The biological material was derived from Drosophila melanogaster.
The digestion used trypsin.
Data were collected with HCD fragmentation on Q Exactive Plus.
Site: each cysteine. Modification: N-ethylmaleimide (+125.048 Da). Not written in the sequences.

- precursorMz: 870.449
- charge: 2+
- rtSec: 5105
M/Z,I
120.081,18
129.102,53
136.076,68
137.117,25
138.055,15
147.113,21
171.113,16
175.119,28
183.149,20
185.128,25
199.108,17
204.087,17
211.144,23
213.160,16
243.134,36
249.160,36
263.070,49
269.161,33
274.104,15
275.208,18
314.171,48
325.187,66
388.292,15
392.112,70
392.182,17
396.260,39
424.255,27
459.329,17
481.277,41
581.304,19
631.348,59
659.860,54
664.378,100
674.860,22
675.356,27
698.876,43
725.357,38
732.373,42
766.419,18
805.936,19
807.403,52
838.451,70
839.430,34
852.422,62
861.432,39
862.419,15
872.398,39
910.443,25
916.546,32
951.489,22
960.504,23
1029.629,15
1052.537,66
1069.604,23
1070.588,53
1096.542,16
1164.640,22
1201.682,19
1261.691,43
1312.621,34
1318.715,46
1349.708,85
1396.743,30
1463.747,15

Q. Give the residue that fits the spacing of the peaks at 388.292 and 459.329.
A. The gap comes to 71.037. The residue that fits is alanine (A), residue mass 71.037.

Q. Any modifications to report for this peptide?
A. Yes: oxidation on M4.

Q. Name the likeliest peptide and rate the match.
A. YLDM(ox)GDISEQLALKK
Confidence: 0.99
Alternative assignments: none close

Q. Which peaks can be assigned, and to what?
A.
y(1)-18: 129.102
imm. Y: 136.076
y(1): 147.113
a(2): 249.160
y(2): 275.208
y(3): 388.292
b(3): 392.182
y(4): 459.329
y(12)^2+: 674.860
y(12)^2+ M+1: 675.356
y(13)^2+: 732.373
p-64^2+: 838.451
y(8): 916.546
y(9): 1029.629
y(11): 1201.682
y(13): 1463.747

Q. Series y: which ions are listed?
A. y1, y2, y3, y4, y8, y9, y11, y12 and y13.

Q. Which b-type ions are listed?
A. b3.

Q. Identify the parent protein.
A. N-acetylgalactosaminyltransferase 7 (Pgant7, Q8MV48), residues 423 to 437.

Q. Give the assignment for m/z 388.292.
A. The peak at m/z 388.292 is the ion y(3), which here means the last 3 residues (LKK), charge 1+.